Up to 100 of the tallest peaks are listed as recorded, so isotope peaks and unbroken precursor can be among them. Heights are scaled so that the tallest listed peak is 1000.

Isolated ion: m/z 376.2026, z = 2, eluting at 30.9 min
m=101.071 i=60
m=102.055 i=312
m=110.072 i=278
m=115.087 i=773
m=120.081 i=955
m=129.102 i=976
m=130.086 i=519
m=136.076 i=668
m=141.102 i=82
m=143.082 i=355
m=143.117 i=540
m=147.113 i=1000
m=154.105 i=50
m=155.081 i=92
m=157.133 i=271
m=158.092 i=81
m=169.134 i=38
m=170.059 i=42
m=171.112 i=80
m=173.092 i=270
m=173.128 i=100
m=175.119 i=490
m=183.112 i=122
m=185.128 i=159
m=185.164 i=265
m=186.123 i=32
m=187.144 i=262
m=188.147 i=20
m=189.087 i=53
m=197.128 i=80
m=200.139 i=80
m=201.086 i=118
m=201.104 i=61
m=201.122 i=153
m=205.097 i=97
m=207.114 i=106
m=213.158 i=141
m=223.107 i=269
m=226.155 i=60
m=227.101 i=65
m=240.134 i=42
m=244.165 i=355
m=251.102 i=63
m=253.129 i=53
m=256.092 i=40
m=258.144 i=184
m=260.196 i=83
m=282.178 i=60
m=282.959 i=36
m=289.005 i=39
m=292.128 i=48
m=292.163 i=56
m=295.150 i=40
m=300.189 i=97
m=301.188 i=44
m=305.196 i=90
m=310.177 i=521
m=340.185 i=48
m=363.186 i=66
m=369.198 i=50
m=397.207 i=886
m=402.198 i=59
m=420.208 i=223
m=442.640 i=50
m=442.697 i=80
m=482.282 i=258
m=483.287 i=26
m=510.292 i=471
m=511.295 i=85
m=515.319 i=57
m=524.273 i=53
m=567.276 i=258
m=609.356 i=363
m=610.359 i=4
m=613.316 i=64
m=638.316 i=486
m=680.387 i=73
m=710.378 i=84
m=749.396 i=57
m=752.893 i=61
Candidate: IAFGSEK, very high
PTMs: none; Elemental formula: C34H54N8O11; Theoretical neutral mass: 750.3912 Da; Mass error: -0.7 ppm; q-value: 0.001; Residues the ladder does not order: S5-E6
What each peak is: y1+ = 147.113 | y3+ = 363.186 | y4+ = 420.208 | y5+ = 567.276 | y6+ = 638.316 | b2+ = 185.128 | y1-H2O+ = 129.102 | y1-NH3+ = 130.086 | y2-H2O+ = 258.144 | y4-H2O+ = 402.198 | a2+ = 157.133 | internal FGS = 292.128 | Imm-E = 102.055 | Imm-F = 120.081

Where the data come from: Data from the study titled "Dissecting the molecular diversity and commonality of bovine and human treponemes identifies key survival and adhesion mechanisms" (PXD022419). Conditions of this sample: material: cell pellet. The peptides come from proteins digested with trypsin. The instrument was Q Exactive.